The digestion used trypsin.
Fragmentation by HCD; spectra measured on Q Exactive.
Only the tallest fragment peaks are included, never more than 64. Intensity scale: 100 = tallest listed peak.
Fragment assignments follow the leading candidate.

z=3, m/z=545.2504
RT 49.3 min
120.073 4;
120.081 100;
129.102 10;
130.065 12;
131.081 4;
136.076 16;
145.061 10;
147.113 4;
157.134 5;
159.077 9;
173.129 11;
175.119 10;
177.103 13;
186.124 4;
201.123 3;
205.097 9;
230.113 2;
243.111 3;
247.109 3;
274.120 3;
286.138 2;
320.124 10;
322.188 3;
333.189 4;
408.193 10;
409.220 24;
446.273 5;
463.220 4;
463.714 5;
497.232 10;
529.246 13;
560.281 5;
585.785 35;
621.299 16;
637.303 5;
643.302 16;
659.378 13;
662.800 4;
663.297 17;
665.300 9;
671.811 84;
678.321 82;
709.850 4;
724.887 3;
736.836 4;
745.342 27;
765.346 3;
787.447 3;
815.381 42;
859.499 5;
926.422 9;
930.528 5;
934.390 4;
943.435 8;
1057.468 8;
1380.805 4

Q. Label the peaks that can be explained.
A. y1 (175.119); y2 (322.188); y3 (409.220); y5 (621.299); y6 (678.321); y7 (815.381); y7^2 (408.193); y8 (943.435); y9^2 (529.246); y10^2 (585.785); y11^2 (643.302); y12^2 (671.811); y13^2 (745.342); y13^3 (497.232); b2 (145.061); y8-18^2 (463.220); y8-17^2 (463.714); y12-18^2 (662.800); y12-17^2 (663.297); y13-17^2 (736.836); y14-17^2 (765.346); b3-18 (274.120); internal-GF-28 (177.103); internal-GF (205.097); internal-NQ (243.111); internal-GDL (286.138); internal-FGD (320.124); immonium F (120.081)

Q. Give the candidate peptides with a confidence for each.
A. SGFGDLNQHGPDSFR
Confidence in the match: almost certain
Could also be: -